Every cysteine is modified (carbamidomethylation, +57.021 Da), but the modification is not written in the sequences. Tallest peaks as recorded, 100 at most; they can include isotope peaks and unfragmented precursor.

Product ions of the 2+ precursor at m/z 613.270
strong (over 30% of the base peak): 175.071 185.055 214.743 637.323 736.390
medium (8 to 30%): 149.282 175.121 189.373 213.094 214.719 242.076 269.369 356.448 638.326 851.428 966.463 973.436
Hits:
  DSGDDVSEFVR (99%)
Modifications: none | Molecular formula: C50H76N14O22 | Theoretical neutral mass: 1224.5259 Da | Explained intensity: 56% | Cleavages seen: 5 of 10 | Neutral mass: 1224.525 Da
Interpreted peaks:
| m/z | ion |
|---|---|
| 175.07 | a2 |
| 175.12 | y1 |
| 185.06 | b2-H2O |
| 242.08 | b3-H2O |
| 637.32 | y5 |
| 638.33 | y5 13C |
| 736.39 | y6 |
| 851.43 | y7 |
| 966.46 | y8 |

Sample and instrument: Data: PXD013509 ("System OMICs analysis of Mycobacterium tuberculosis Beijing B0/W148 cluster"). Sample from Mycobacterium tuberculosis. Conditions of this sample: material: cells; medium: Middlebrook 7H9 with OADC; extract: whole-cell lysate, in-gel trypsin digest. Digestion protease: trypsin. Spectra from Q Exactive.